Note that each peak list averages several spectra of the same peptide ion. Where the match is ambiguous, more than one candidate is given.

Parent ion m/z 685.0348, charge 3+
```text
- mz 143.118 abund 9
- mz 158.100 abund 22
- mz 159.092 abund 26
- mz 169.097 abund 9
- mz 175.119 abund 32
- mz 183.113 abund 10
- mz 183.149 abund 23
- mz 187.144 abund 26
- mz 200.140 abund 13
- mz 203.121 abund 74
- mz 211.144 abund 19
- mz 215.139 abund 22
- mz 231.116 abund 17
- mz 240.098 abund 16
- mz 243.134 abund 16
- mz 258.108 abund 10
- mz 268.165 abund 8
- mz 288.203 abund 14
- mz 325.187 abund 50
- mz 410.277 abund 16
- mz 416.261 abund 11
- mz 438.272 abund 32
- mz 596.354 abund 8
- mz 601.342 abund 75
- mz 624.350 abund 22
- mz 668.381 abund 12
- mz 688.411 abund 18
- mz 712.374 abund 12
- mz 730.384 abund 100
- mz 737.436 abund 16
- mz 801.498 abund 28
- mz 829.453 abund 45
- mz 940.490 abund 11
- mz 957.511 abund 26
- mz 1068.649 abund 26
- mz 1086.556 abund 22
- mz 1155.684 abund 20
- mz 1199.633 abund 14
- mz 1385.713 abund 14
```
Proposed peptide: MVPLNIWLEQVEGQQLR (confidence 99%)
Calculated mass: 2052.0826 Da | Bonds covered: 11 of 16 | Source protein: Isocitrate dehydrogenase kinase/phosphatase (aceK, P11071) | Residues: 419-435 | Residues the ladder does not order: M1-V2, P3-I6, G13-Q14
Matched peaks: 730.384 -> y6, 601.342 -> y5, 203.121 -> a2, 325.187 -> int PLN, 829.453 -> y7, 438.272 -> int PLNI, 175.119 -> y1, 957.511 -> y8, 159.092 -> imm W, 183.149 -> int PL-CO, 624.350 -> int PLNIW, 1086.556 -> y9, 215.139 -> int LE-CO, 211.144 -> int PL, 231.116 -> b2, 737.436 -> int PLNIWL, 240.098 -> int EQ-H2O, 243.134 -> int LE, 1385.713 -> y11, 1199.633 -> y10, 288.203 -> y2, 712.374 -> y6-H2O, 668.381 -> b6, 940.490 -> y8-NH3, 416.261 -> y3, 258.108 -> int EQ

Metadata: Origin (species): Escherichia coli. For these spectra the fragmentation method was HCD.